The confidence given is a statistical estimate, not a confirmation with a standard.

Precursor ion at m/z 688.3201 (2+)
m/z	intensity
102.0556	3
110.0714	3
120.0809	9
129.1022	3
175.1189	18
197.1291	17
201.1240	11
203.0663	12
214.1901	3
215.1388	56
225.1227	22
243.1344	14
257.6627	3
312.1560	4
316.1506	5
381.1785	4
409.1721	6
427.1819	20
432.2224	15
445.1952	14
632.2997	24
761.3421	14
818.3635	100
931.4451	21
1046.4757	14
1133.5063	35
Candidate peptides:
- ELSDIGEAEGAER | 99%
Elemental formula: C55H90N16O25
Calculated monoisotopic mass: 1374.6263 Da
Explained intensity: 90%
Bonds covered: 8 of 12
Observed mass: 1374.626 Da
Peak assignments:
818.3635 y8
215.1388 a2
1133.5063 y11
632.2997 y6
225.1227 b2-H2O
931.4451 y9
427.1819 b4-H2O
175.1189 y1
432.2224 y4
445.1952 b4
1046.4757 y10
761.3421 y7
243.1344 b2
203.0663 internal-SD
201.1240 internal-LS
316.1506 internal-LSD
312.1560 b3-H2O
381.1785 y7^2
102.0556 a1

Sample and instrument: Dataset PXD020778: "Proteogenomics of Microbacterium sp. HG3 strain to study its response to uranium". The specimen is from Microbacterium sp. Proteins were digested with trypsin. Source instrument: Q Exactive HF.